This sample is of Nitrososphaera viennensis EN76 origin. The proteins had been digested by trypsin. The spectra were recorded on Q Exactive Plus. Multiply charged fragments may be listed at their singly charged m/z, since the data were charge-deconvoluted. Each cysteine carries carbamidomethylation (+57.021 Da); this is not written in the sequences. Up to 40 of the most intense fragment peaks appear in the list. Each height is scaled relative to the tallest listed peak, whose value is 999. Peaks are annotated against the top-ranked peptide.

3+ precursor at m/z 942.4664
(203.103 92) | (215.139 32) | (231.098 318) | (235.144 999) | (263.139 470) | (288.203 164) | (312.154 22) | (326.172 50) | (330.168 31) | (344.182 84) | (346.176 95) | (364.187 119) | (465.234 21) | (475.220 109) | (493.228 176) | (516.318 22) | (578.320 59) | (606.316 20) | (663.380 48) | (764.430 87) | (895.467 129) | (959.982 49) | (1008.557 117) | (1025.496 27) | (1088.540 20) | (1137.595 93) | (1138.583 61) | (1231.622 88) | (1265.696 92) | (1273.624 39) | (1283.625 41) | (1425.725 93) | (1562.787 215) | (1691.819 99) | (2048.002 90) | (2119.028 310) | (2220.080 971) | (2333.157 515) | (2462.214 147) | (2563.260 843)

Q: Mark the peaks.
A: a2 = 235.144, y18 = 2220.080, y21 = 2563.260, y19 = 2333.157, b2 = 263.139, int. TE = 231.098, y17 = 2119.028, y12 = 1562.787, b4 = 493.228, y2 = 288.203, y20 = 2462.214, y7 = 895.467, b3 = 364.187, y8 = 1008.557, b4-H2O = 475.220, y13 = 1691.819, b3-H2O = 346.176, y11 = 1425.725, y9 = 1137.595, int. TE-CO = 203.103, y10 = 1265.696, y16 = 2048.002, y20++ = 1231.622, y6 = 764.430, int. TEI = 344.182, a5 = 578.320, int. TEI-H2O = 326.172, y15++ = 959.982, y5 = 663.380, y21-NH3++ = 1273.624, int. IT = 215.139, int. VTE = 330.168, int. VTE-H2O = 312.154, y4 = 516.318, a4 = 465.234, b5 = 606.316

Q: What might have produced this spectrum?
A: YVTEITAENLEHCKELMTFVELR
Probability correct: 0.99